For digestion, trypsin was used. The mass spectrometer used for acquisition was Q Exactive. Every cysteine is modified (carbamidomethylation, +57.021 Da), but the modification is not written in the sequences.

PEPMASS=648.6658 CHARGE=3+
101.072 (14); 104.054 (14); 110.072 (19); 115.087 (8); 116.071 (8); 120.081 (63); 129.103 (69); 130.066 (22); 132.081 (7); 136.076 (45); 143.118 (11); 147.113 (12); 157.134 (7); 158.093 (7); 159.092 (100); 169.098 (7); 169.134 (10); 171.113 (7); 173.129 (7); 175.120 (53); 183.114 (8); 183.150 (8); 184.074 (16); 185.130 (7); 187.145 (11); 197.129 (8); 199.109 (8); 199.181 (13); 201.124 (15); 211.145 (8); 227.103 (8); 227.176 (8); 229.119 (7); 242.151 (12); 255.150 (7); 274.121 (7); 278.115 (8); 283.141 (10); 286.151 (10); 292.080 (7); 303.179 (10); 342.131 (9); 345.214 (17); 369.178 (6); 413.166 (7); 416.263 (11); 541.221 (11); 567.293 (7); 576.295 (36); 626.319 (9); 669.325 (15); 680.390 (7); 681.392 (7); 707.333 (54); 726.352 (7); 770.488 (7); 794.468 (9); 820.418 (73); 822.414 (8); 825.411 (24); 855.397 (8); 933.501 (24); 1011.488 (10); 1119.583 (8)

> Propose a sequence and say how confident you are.
- GVKPEDAQWLLMCLQR - 0.99

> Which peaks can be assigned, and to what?
mz,ion
101.072,imm. Q
104.054,imm. M
129.103,a2
158.093,y1-NH3
159.092,imm. W
175.120,y1
183.114,b4-NH3++
199.109,int. PE-CO
199.181,int. LL-CO
227.103,int. PE
227.176,int. LL
242.151,int. LQ
274.121,int. CL
286.151,y2-NH3
292.080,int. MC
303.179,y2
342.131,int. PED
413.166,int. PEDA
416.263,y3
576.295,y4
626.319,b6
707.333,y5
820.418,y6
825.411,b8
933.501,y7
1011.488,b9
1119.583,y8

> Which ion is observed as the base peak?
mz=159.092; ion=imm. W; description=the immonium ion of tryptophan